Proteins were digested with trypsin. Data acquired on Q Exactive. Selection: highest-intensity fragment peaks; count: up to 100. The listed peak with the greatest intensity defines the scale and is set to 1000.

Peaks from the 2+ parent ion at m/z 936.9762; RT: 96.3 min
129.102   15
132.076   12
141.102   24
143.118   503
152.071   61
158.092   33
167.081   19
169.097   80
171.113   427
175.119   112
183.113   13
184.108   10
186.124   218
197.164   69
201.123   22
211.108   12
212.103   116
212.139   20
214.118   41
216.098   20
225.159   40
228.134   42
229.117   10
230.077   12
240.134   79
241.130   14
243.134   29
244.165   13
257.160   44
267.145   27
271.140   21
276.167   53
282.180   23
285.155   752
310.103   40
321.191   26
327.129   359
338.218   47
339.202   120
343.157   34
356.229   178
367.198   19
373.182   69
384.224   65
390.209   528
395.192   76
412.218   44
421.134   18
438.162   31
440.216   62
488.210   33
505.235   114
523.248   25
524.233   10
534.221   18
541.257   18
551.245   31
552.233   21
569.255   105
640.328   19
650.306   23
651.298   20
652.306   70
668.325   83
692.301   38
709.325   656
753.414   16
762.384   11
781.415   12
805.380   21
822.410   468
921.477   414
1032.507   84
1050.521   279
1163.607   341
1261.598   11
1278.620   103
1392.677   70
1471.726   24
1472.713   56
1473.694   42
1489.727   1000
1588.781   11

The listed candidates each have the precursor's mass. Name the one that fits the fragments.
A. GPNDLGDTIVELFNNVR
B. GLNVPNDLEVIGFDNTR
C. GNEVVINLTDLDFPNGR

Answer: B (GLNVPNDLEVIGFDNTR).

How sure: 99%
Explained peaks: 143.118: a2, 158.092: y1-NH3, 171.113: b2, 175.119: y1, 184.108: int(PN-CO), 186.124: int(NV-CO), 201.123: int(DL-CO), 212.103: int(PN), 214.118: int(NV), 216.098: int(NT), 228.134: int(LN), 229.117: int(DL), 230.077: int(ND), 243.134: int(LE), 257.160: a3, 267.145: b3-H2O, 276.167: y2, 285.155: b3, 327.129: int(PND), 356.229: a4, 367.198: b4-NH3, 373.182: y3-NH3, 384.224: b4, 390.209: y3, 440.216: int(PNDL), 488.210: y4-NH3, 505.235: y4, 569.255: int(PNDLE), 652.306: y5, 668.325: int(PNDLEV), 692.301: y6-NH3, 709.325: y6, 805.380: y7-NH3, 822.410: y7, 921.477: y8, 1032.507: y9-H2O, 1050.521: y9, 1163.607: y10, 1261.598: y11-NH3, 1278.620: y11, 1392.677: y12, 1471.726: y13-H2O, 1489.727: y13, 1588.781: y14